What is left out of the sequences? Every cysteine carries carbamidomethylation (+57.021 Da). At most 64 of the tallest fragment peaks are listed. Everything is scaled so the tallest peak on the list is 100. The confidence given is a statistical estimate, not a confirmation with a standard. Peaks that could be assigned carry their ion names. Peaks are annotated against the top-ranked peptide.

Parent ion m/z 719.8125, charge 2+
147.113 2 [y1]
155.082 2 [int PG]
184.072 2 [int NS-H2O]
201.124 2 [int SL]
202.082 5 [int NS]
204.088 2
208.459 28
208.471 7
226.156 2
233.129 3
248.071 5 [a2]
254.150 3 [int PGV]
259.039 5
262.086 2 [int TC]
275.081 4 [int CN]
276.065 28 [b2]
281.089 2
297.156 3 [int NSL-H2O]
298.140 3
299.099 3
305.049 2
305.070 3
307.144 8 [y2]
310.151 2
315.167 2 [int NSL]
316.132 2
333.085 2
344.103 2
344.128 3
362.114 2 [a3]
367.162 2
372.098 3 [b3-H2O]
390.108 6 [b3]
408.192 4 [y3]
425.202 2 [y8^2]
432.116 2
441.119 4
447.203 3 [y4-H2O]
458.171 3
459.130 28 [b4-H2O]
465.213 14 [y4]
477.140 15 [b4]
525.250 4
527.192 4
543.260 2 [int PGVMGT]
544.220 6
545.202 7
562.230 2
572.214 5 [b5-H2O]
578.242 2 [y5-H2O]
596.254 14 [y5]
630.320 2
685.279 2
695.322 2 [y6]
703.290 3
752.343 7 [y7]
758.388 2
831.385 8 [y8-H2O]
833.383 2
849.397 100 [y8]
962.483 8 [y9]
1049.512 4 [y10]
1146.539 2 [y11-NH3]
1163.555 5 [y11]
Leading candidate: DCNSLPGVMGTCK, probability 99%
Monoisotopic mass: 1437.6051 Da
Precursor error: +3.7 ppm
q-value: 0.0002
From protein: Ephrin type-A receptor 4 (Epha4, Q03137)
Protein positions: 107-119
Precursor neutral mass: 1437.610 Da
Order not shown by the fragments: D1-C2

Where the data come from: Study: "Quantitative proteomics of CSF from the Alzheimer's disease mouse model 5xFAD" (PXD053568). organism=Mus musculus. The sample: material: cerebrospinal fluid. The protein sample was treated with trypsin for digestion. Which instrument and fragmentation? Q Exactive HF and HCD.